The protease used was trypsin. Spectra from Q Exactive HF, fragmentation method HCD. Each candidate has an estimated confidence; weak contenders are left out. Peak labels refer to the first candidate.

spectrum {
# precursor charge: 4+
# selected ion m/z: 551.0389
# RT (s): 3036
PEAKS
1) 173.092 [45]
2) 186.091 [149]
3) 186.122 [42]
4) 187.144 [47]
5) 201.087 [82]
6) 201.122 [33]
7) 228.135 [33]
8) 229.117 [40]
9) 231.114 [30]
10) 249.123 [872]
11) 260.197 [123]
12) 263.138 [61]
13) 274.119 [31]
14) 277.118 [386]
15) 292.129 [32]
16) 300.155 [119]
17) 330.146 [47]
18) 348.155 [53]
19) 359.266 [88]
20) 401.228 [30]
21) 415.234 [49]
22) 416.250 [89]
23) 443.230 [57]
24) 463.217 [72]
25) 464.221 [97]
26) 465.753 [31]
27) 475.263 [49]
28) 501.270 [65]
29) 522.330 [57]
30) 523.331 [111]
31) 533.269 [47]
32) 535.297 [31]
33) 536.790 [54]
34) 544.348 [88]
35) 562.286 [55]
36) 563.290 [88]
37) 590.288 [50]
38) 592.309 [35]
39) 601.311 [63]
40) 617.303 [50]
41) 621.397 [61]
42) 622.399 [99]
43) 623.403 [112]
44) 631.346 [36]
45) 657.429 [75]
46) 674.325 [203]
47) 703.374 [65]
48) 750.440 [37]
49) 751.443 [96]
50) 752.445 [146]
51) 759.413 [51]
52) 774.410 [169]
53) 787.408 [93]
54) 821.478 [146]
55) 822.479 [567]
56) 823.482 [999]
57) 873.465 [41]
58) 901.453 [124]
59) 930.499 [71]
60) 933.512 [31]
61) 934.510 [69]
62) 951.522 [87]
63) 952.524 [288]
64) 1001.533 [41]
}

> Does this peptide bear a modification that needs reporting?
No.

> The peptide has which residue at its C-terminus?
K, lysine.

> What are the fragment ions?
674.325  b6
774.410  y7
901.453  b8
787.408  b7
930.499  y9
501.270  y10(2+)
703.374  y6
601.311  y12(2+)
536.790  y11(2+)
759.413  a7
617.303  b5
590.288  y5
475.263  y4
186.122  y2-18
1001.533  y10
592.309  y12-18(2+)
465.753  y9(2+)
401.228  b3

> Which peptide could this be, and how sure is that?
#1 RPFTDGLNVEAAGVALDDRGK	0.99

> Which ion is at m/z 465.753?
The ion at m/z 465.753 is y9(2+), corresponding to the last 9 residues (GVALDDRGK), charge 2+.

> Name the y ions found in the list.
y4, y5, y6, y7, y9, y10, y11 and y12.

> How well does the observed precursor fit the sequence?
Referenced to the computed m/z of 551.0382, the error is +1.3 ppm.